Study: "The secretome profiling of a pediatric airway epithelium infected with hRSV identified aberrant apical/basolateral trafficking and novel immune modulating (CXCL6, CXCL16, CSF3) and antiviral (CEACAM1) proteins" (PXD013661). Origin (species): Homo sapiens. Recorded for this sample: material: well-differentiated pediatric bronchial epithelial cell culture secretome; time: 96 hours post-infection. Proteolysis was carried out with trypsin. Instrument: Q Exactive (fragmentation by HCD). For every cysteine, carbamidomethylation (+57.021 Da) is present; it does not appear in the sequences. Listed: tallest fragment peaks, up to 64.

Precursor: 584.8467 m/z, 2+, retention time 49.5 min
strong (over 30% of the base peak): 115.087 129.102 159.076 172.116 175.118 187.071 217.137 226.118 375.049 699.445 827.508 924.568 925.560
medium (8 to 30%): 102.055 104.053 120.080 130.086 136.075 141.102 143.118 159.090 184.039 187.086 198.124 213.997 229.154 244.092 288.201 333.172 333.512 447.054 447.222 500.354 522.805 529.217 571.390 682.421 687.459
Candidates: {"MIPQQALVIR": "near certain, 99%"}
PTMs: none
Chemical formula: C52H93N15O13S
Calculated mass: 1167.6798 Da
Precursor mass error: -0.8 ppm
Intensity explained: 34%
Bond coverage: 7 of 9
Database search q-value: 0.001
Protein's organism: Homo sapiens
Measured neutral mass: 1167.679 Da
Fragment ions: 104.053 [imm. M]; 175.118 [y1]; 217.137 [a2]; 288.201 [y2]; 500.354 [y4]; 571.390 [y5]; 682.421 [y6-NH3]; 699.445 [y6]; 827.508 [y7]; 924.568 [y8]